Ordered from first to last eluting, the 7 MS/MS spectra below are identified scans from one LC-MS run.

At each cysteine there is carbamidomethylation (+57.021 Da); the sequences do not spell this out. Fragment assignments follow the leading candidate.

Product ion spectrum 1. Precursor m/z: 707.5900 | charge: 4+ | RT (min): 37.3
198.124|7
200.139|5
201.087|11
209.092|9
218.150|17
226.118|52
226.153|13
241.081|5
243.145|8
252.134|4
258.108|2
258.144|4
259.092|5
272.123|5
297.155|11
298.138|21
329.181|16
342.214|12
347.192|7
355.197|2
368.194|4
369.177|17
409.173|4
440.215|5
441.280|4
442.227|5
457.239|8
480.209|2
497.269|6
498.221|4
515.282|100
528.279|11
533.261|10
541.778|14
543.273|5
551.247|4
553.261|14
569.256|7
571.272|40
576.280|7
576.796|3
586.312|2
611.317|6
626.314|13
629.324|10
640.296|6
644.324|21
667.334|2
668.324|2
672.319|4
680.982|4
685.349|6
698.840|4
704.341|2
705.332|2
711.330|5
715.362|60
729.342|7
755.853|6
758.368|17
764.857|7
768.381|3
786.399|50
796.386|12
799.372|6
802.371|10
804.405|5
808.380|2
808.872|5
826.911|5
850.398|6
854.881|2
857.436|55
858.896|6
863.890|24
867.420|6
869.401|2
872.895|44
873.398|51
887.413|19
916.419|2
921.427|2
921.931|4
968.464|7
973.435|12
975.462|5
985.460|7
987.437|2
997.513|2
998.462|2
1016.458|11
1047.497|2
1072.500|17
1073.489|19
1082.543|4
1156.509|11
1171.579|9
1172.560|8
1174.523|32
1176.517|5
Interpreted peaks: y2 = 218.15 | y3 = 347.19 | y5 = 515.28 | y5²⁺ = 258.14 | y6 = 644.32 | y7 = 715.36 | y8 = 786.40 | y9 = 857.44 | y11 = 1082.54 | y11²⁺ = 541.78 | y16²⁺ = 826.91 | b2 = 200.14 | b3 = 329.18 | b5 = 457.24 | b6 = 528.28 | b7 = 629.32 | b8 = 758.37 | b9 = 887.41 | b10 = 1016.46 | b12 = 1174.52 | b15²⁺ = 764.86 | b16²⁺ = 808.38 | b17²⁺ = 872.90 | b18²⁺ = 921.43 | b19²⁺ = 985.46 | b20³⁺ = 680.98 | y5-H2O = 497.27 | y6-H2O = 626.31 | y8-H2O = 768.38 | y10-NH3 = 968.46 | y11-NH3²⁺ = 533.26 | y14-H2O²⁺ = 705.33 | b4-H2O = 368.19 | b4-NH3 = 369.18 | b5-NH3 = 440.22 | b7-H2O = 611.32 | b9-H2O = 869.40 | b15-H2O²⁺ = 755.85 | b16-H2O²⁺ = 799.37 | b17-H2O²⁺ = 863.89 | b21-H2O²⁺ = 1047.50 | internal PQ-CO = 198.12 | internal AE = 201.09 | internal PQ = 226.12 | internal PK = 226.15 | internal EE-H2O = 241.08 | internal AEG = 258.11 | internal EE = 259.09 | internal AAE = 272.12 | internal PQA = 297.16 | internal AEP = 298.14 | internal PKE = 355.20 | internal PKES = 442.23 | internal PKESE = 571.27 | internal PKESEP = 668.32 | b17²⁺ 13C = 873.40 | b18²⁺ 13C = 921.93
Leading candidate: KAEGAATEEEGTPKESEPQAAAEPAEAK selected as M+1 [0.90]
Modifications: none
Chemical formula: C117H188N32O49
Monoisotopic mass: 2825.3203 Da
Bonds covered: 20 of 27
Protein: Brain acid soluble protein 1 (BASP1, P80723)
Location: 25-52
Organism: Homo sapiens

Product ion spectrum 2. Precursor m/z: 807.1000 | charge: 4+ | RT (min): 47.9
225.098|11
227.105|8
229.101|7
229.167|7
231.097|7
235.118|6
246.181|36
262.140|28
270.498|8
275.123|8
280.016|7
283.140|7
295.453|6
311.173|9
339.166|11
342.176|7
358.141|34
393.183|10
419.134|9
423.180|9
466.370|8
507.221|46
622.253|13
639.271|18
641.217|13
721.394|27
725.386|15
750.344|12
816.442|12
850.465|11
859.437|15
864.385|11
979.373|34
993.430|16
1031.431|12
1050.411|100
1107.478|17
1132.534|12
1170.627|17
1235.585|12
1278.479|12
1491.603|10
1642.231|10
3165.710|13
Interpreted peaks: y2 = 262.14 | y3 = 393.18 | y4 = 507.22 | y5 = 622.25 | y6 = 750.34 | y7 = 864.39 | y8 = 993.43 | y9 = 1107.48 | y10 = 1235.59 | b2-H2O = 225.10 | b3-NH3 = 339.17 | b6-H2O = 639.27 | b9-NH3 = 979.37 | b10-NH3 = 1050.41 | internal PM = 229.10 | internal ET = 231.10 | internal PME = 358.14
Leading candidate: QNLEGDHSDAPMETETSFKNENKDNMDK selected as M+1 [0.90]
Modifications: none
Chemical formula: C130H202N38O54S2
Monoisotopic mass: 3223.3670 Da
Bonds covered: 9 of 27
Protein: Heat shock 70 kDa protein 4L (HSPA4L, O95757)
Location: 501-528
Organism: Homo sapiens

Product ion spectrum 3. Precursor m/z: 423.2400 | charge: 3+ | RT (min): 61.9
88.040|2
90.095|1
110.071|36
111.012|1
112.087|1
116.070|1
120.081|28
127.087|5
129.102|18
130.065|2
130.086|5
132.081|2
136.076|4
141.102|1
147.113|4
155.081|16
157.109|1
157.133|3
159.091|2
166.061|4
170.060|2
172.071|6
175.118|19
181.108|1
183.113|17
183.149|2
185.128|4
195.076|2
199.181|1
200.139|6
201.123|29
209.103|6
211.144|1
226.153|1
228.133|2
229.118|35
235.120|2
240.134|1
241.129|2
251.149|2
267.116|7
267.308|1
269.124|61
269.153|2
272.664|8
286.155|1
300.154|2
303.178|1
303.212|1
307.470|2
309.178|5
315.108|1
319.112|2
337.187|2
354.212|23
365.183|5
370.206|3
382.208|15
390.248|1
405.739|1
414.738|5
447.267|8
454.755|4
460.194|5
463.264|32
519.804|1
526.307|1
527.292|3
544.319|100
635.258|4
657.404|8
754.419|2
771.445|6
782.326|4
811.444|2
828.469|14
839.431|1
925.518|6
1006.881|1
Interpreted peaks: y1 = 175.12 | y2 = 303.21 | y3 = 390.25 | y4 = 447.27 | y5 = 544.32 | y5²⁺ = 272.66 | y6 = 657.40 | y7 = 771.45 | y8 = 828.47 | y8²⁺ = 414.74 | y9 = 925.52 | y9²⁺ = 463.26 | y9³⁺ = 309.18 | y10²⁺ = 519.80 | b2 = 229.12 | y1-H2O = 157.11 | y5-H2O = 526.31 | y5-NH3 = 527.29 | y7-NH3 = 754.42 | y8-NH3 = 811.44 | y9-NH3²⁺ = 454.76 | a2 = 201.12 | internal PG-CO = 127.09 | internal PG = 155.08 | internal GN = 172.07 | internal LP-CO = 183.15 | internal NL-CO = 200.14 | internal LP = 211.14 | internal NL = 228.13 | internal PGN = 269.12 | internal PGSK = 370.21 | internal LPGN = 382.21 | Imm-D = 88.04 | Imm-R-NH3 = 112.09
Leading candidate: LDLPGNLPGSKR selected as M+1 [0.90]
Modifications: none
Chemical formula: C55H95N17O17
Monoisotopic mass: 1265.7092 Da
Bonds covered: 10 of 11
Protein: Proliferation marker protein Ki-67 (MKI67, P46013)
Location: 2290-2301
Organism: Homo sapiens

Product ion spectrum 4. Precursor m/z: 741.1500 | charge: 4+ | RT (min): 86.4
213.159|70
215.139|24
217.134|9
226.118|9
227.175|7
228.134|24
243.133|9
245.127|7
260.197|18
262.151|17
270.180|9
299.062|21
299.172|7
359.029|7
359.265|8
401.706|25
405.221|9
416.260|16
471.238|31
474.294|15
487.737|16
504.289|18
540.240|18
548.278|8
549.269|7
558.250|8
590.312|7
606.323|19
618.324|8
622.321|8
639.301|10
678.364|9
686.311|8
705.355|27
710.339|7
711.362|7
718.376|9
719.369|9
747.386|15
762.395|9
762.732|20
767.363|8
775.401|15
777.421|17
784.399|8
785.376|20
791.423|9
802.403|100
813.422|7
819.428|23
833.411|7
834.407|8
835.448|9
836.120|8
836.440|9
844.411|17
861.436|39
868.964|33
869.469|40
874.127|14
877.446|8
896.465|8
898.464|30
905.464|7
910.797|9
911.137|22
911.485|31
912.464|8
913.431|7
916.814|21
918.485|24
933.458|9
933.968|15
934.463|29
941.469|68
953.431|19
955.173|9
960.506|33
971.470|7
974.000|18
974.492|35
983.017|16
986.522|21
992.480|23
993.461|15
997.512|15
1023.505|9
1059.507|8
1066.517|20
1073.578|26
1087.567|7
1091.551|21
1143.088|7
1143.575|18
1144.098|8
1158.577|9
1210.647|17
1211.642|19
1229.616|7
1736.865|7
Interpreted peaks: y2 = 260.20 | y3 = 359.27 | y4 = 474.29 | y7 = 747.39 | y8 = 861.44 | y9 = 960.51 | y10 = 1073.58 | y11 = 1210.65 | y15²⁺ = 819.43 | y16²⁺ = 868.96 | y17²⁺ = 918.49 | y23³⁺ = 835.45 | y25³⁺ = 916.81 | b2 = 213.16 | b8 = 898.46 | b9 = 997.51 | b22³⁺ = 791.42 | y8-NH3 = 844.41 | y18-NH3²⁺ = 974.00 | y20-NH3²⁺ = 1087.57 | internal VGL = 270.18 | internal GLQ = 299.17 | y16²⁺ 13C = 869.47 | y11 13C = 1211.64
Leading candidate: VLEDGKQQVQVVGLQEHLVNSADDVIK selected as M+1 [0.85] or something unlisted [0.15]
Modifications: none
Chemical formula: C128H214N36O44
Monoisotopic mass: 2959.5615 Da
Bonds covered: 16 of 26
Protein: Kinesin-like protein KIF2C (KIF2C, Q99661)
Location: 421-447
Organism: Homo sapiens

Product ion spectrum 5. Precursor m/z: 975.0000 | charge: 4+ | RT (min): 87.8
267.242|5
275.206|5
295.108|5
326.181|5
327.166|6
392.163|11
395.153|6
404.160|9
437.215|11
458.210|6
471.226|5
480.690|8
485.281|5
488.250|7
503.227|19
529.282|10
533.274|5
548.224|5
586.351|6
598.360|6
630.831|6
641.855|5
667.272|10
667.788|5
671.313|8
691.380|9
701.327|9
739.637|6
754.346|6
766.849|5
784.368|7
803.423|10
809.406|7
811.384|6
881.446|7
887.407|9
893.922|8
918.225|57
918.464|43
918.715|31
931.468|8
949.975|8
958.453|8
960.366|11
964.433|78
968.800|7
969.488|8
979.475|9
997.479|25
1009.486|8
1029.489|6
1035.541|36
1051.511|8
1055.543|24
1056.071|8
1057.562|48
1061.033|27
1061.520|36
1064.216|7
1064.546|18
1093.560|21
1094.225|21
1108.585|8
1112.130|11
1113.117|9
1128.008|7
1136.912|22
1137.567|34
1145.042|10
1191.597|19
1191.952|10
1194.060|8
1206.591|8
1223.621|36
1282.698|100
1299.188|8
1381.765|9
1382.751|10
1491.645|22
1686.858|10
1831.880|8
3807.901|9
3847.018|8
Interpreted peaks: y2 = 275.21 | y9 = 1057.56 | y9²⁺ = 529.28 | y11 = 1282.70 | y11²⁺ = 641.86 | y12 = 1381.77 | y12²⁺ = 691.38 | y19²⁺ = 1112.13 | y27³⁺ = 1064.22 | y29³⁺ = 1136.91 | y31³⁺ = 1223.62 | b4 = 488.25 | b15²⁺ = 893.92 | b4-NH3 = 471.23 | internal PYM = 392.16 | y27³⁺ 13C = 1064.55
Leading candidate: INPYMSSPCHIEMILTEKEQIVPKPEEEVAQKK selected as M+1 [0.85] or INPYMSSPCHIEMILTEKEQ(+0.98)IVPKPEEEVAQKK [0.05]
Either deamidation, or the instrument picked a heavier isotope.
Modifications: only the fixed ones
Chemical formula: C171H279N43O54S3
Monoisotopic mass: 3894.9570 Da
Bonds covered: 9 of 32
Protein: Large ribosomal subunit protein uL22 (RPL17, P18621)
Location: 136-168
Organism: Homo sapiens

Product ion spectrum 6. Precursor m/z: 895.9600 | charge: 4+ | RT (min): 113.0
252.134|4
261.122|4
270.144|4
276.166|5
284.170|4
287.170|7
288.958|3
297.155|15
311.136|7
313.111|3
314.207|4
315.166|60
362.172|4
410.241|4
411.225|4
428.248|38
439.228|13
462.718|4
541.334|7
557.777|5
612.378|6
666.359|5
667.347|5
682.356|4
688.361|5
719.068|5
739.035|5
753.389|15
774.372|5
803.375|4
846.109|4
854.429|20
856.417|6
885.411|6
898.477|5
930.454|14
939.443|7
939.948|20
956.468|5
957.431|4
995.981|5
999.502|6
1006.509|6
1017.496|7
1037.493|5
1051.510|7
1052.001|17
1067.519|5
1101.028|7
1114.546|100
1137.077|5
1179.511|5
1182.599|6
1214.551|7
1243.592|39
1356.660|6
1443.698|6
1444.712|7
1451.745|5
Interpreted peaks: y2 = 276.17 | y3 = 439.23 | y5 = 666.36 | y6 = 753.39 | y7 = 854.43 | y8 = 1017.50 | y9 = 1114.55 | y9²⁺ = 557.78 | y10 = 1243.59 | y11 = 1356.66 | y12 = 1443.70 | b3 = 315.17 | b4 = 428.25 | b5 = 541.33 | b6 = 612.38 | b3-H2O = 297.16 | b4-H2O = 410.24 | b4-NH3 = 411.23 | a3 = 287.17 | internal PTA-H2O = 252.13 | internal PY = 261.12 | internal PTA = 270.14 | internal SLL = 314.21 | internal PYT = 362.17 | y12 13C = 1444.71
Leading candidate: NSLLIAPMPTASTAQILGNNESIEPYTSNIYTR selected as M+1 [0.85] or something unlisted [0.15]
Modifications: none
Chemical formula: C156H251N41O53S
Monoisotopic mass: 3578.7927 Da
Bonds covered: 14 of 32
Protein: Ribonucleoside-diphosphate reductase large subunit (RRM1, P23921)
Location: 595-627
Organism: Homo sapiens

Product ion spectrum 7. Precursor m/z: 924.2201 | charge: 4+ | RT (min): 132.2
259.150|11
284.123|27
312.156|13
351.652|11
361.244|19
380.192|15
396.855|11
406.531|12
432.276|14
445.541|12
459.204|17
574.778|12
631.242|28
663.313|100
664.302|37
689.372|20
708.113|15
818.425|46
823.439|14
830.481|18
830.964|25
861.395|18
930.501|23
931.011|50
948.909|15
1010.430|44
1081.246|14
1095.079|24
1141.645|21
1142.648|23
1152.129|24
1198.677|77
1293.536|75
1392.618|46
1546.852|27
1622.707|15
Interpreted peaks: y3 = 361.24 | y4 = 432.28 | y6 = 689.37 | y7 = 818.43 | y10 = 1141.65 | y11 = 1198.68 | y14 = 1546.85 | y15²⁺ = 830.48 | y17²⁺ = 930.50 | y20²⁺ = 1095.08 | b3 = 284.12 | b7 = 663.31 | b9 = 861.40 | b13 = 1293.54 | b14 = 1392.62 | y21-H2O²⁺ = 1142.65 | internal PGPQ = 380.19 | internal DTLE = 459.20 | internal PTMEGD = 631.24 | y17²⁺ 13C = 931.01
Leading candidate: GPEPGPQPTMEGDVLDTLEALGYKGPLLEEQALTK [0.90]
Modifications: none
Chemical formula: C163H261N39O56S
Monoisotopic mass: 3692.8495 Da
Bonds covered: 15 of 34
Protein: Protein FAM98B (FAM98B, Q52LJ0)
Location: 3-37
Organism: Homo sapiens

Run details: The sample was sourced from Homo sapiens. Sample conditions: material: cultured cells; fraction: HILIC fraction 14. The enzyme used for digestion was trypsin. Which fragmentation method? HCD.